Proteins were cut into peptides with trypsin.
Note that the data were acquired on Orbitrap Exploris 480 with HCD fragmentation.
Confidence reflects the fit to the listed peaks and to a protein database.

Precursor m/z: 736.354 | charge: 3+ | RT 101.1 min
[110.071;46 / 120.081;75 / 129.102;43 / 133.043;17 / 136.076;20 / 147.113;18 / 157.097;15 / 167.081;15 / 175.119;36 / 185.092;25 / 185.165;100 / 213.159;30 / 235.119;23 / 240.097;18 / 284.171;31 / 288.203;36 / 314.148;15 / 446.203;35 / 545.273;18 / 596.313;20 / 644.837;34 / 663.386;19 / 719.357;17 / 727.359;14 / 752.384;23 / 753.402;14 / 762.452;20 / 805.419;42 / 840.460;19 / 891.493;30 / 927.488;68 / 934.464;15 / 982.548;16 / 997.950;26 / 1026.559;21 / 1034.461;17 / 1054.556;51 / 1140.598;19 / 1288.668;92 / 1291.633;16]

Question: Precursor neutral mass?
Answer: Subtract 1.00728 from the m/z and multiply the result by 3: 2206.040 Da.

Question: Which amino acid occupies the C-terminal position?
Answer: R = arginine.

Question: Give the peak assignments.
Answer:
ion	m/z
a2	185.17
y10	1288.67
F immonium	120.08
y8	1054.56
H immonium	110.07
y1	175.12
y2	288.20
y10++	644.84
y7	891.49
b2	213.16
y17++	997.95
int(PH)	235.12
y13++	752.38
y9++	596.31
y6	762.45
Y immonium	136.08
y5	663.39
C(cam) immonium	133.04

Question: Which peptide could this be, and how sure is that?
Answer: VLDSC[Carbamidomethyl]EGSAPHYEVFVELR
Confidence: 0.99